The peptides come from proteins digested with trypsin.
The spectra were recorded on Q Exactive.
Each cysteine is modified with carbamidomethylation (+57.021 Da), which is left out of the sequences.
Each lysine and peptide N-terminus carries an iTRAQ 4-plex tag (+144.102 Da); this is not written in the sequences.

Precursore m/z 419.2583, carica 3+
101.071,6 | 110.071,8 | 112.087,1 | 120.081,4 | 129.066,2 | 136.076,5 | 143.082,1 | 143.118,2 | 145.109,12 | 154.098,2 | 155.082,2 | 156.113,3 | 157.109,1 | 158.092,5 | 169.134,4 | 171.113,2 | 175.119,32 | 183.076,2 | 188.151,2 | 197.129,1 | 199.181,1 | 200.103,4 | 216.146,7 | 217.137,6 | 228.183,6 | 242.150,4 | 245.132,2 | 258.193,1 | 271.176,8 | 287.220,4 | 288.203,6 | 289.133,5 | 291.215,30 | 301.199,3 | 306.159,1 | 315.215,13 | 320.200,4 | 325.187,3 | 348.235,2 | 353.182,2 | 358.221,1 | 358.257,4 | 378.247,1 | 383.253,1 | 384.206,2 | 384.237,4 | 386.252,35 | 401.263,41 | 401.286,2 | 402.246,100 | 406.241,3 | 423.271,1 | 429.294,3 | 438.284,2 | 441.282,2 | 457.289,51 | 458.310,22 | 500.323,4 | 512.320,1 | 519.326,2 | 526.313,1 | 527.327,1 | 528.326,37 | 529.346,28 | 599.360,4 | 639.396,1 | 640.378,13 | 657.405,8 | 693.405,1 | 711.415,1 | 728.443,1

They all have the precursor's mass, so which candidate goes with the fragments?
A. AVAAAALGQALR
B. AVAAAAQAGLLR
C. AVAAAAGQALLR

Select B (AVAAAAQAGLLR).

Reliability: almost certain
Fragment matches:
175.12: y1
288.20: y2
401.29: y3
458.31: y4
529.35: y5
657.41: y6
728.44: y7
216.15: b1
315.22: b2
386.25: b3
457.29: b4
528.33: b5
599.36: b6
157.11: y1-H2O
158.09: y1-NH3
271.18: y2-NH3
441.28: y4-NH3
512.32: y5-NH3
640.38: y6-NH3
711.42: y7-NH3
188.15: a1
287.22: a2
358.26: a3
429.29: a4
129.07: internal-AG
143.08: internal-AA
143.12: internal-VA-CO
171.11: internal-VA
200.10: internal-AQ
242.15: internal-VAA
101.07: imm. Q
112.09: imm. R-NH3
145.11: tag ion